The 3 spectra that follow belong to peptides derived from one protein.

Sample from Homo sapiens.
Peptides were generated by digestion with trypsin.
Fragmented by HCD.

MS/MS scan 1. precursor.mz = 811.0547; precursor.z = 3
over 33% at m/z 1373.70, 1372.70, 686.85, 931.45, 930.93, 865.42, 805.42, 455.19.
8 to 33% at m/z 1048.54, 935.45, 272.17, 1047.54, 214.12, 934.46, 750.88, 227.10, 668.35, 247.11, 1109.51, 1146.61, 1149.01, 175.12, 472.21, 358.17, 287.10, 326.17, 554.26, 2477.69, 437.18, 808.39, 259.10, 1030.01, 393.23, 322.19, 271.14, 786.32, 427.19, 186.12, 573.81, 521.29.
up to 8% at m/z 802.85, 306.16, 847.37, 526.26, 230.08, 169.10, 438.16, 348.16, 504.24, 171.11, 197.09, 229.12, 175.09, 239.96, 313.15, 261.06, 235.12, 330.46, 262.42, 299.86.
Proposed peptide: VNGSNVMNDGAPEVLEHFQAFR, probability 0.99
What each peak is: internal AP (169.10), y1 (175.12), a2 (186.12), b2-NH3 (197.09), b2 (214.12), internal PE (227.10), internal EV (229.12), internal ND (230.08), internal NGS (259.10), b3 (271.14), internal NDG (287.10), y2 (322.19), y5-NH3^2 (326.17), b4 (358.17), y3 (393.23), b5-NH3 (455.19), b5 (472.21), y4 (521.29), b6-NH3 (554.26), y9^2 (573.81), y5 (668.35), y11^2 (686.85), y13^2 (750.88), y6 (805.42), y14^2 (808.39), y15^2 (865.42), y16^2 (930.93), y7 (934.46), y8 (1047.54), y8 M+1 (1048.54), y20^2 (1109.51), y9 (1146.61), y11 (1372.70), y11 M+1 (1373.70)

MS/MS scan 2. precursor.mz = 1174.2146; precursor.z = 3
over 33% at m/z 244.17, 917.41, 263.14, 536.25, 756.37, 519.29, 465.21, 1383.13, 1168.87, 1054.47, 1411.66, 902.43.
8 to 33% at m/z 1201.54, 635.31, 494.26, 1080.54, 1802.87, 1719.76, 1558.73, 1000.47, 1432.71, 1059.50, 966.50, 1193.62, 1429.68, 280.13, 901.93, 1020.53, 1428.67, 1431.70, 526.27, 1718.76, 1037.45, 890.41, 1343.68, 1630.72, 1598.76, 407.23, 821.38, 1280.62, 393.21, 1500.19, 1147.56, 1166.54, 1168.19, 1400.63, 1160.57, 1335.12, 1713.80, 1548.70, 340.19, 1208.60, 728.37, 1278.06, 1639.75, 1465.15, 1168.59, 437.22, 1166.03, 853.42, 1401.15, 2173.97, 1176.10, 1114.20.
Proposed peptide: [-17.0265]-QAPLEPHPLC[+57.0215]GLDFC[+57.0215]PTNC[+57.0215]HINLMEVSYPK, probability 0.99
What each peak is: y2 (244.17), b3 (280.13), internal PLE (340.19), b4 (393.21), y3 (407.23), y4 (494.26), a7 (728.37), b7 (756.37), b8 (853.42), y15^2 (901.93), b9 (966.50), y9 (1080.54), b11-NH3 (1166.54), parent-H2O^3 (1168.19), y10 (1193.62), b22^2 (1278.06), y23^2 (1383.13), b13 (1411.66), y25^2 (1500.19), b27-H2O^2 (1548.70), b14 (1558.73), b28-NH3^2 (1630.72), b15 (1718.76), b15 M+1 (1719.76), y15 (1802.87)

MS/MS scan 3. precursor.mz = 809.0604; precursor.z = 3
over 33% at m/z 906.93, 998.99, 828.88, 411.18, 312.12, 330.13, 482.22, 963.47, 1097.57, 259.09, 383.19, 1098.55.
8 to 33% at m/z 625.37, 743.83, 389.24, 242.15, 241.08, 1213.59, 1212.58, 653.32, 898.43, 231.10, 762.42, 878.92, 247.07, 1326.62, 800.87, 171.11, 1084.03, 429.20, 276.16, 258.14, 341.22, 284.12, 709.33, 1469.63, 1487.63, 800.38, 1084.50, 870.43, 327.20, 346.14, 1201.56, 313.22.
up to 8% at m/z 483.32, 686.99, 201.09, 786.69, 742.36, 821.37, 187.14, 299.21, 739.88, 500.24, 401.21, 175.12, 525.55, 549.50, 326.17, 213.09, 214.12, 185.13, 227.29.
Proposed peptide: EEAVALGVGLC[+57.0215]NN[+0.9840]GFMHHVLEK, probability 0.99
What each peak is: internal AV (171.11), internal AL (185.13), internal EA (201.09), internal GVG (214.12), a2 (231.10), b2-H2O (241.08), internal AVA (242.15), y2-H2O (258.14), b2 (259.09), y2 (276.16), b3-H2O (312.12), internal LGVG (327.20), b3 (330.13), internal VALG (341.22), y3 (389.24), a4 (401.21), b4-H2O (411.18), b4 (429.20), b5-H2O (482.22), b5 (500.24), y5 (625.37), y12^2 (743.83), y6 (762.42), y13^2 (800.38), y14^2 (828.88), y16-NH3^2 (898.43), y16^2 (906.93), y17^2 (963.47), y18^2 (998.99), y20^2 (1084.03), y9 (1097.57), y10 (1212.58), b12 (1213.59), y11 (1326.62), y12-NH3 (1469.63)

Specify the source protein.
Phosphatidylinositol 3,4,5-trisphosphate-dependent Rac exchanger 1 protein (PREX1, Q8TCU6).